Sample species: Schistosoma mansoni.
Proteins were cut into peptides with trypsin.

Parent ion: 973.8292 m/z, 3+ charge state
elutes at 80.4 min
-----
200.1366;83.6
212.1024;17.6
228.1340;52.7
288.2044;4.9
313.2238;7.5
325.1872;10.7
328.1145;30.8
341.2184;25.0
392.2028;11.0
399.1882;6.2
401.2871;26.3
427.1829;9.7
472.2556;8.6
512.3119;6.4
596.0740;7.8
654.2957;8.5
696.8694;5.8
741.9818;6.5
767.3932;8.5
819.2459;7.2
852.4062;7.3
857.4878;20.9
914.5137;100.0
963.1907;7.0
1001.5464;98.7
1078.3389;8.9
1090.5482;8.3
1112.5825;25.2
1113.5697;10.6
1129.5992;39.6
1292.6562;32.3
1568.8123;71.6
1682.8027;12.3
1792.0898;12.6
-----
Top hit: NILPDDVPNLFSNTSYQSGPEMVILR
Reliability: probable, 90%
PTMs: none; Molecular formula: C129H203N33O42S; Monoisotopic mass: 2918.4484 Da; Mass error: +5.9 ppm; Matched intensity: 75%; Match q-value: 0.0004; Source protein: dihydropyrimidinase (A0A3Q0KI64); Residues: 441-466; Neutral mass: 2918.466 Da
Interpreted peaks: a2 = 200.14, internal PN = 212.10, b2 = 228.13, y2 = 288.20, a3 = 313.22, internal PNL = 325.19, internal PDD = 328.11, b3 = 341.22, y3 = 401.29, internal PDDV = 427.18, internal PNLF = 472.26, b7 = 767.39, y7 = 857.49, y8 = 914.51, y9 = 1001.55, y10-NH3 = 1112.58, y10 = 1129.60, y11 = 1292.66